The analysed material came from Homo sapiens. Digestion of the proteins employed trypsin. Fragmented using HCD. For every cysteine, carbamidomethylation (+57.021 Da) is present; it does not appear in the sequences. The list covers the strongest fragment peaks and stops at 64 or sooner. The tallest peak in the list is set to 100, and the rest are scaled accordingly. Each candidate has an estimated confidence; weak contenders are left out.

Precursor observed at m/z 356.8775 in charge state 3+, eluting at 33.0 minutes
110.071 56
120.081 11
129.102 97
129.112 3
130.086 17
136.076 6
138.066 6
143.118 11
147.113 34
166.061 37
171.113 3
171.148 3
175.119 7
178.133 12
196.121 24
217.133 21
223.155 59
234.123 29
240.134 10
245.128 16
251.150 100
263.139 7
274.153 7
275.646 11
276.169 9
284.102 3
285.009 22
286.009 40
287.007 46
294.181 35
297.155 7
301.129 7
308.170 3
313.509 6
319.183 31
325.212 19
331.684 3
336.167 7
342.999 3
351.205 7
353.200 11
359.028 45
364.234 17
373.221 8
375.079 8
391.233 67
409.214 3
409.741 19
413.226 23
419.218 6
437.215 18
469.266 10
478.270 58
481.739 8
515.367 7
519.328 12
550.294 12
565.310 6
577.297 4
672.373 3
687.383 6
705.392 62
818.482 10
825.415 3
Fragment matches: immonium H 110.07, immonium F 120.08, y1-H2O 129.10, y1-NH3 130.09, internal IG-CO 143.12, y1 147.11, internal IG 171.11, y3²⁺ 196.12, internal PF-CO 217.13, a2 223.16, internal PF 245.13, b2 251.15, y2-H2O 276.17, y2 294.18, internal HIG 308.17, y8³⁺ 319.18, precursor-NH3³⁺ 351.21, y6²⁺ 353.20, b3 364.23, y3-H2O 373.22, y3 391.23, y7²⁺ 409.74, internal HIGE 437.22, y8-H2O²⁺ 469.27, y8²⁺ 478.27, y4 519.33, b5 550.29, y6-H2O 687.38, y6 705.39, y7 818.48
Peptide matches:
* IHIGEKPFK (probable, 95%)
Mods: none
Calculated mass: 1067.6128 Da
Share of listed intensity explained: 67%
Bonds covered: 7 of 8
Precursor neutral mass: 1067.611 Da
Order not shown by the fragments: G4-E5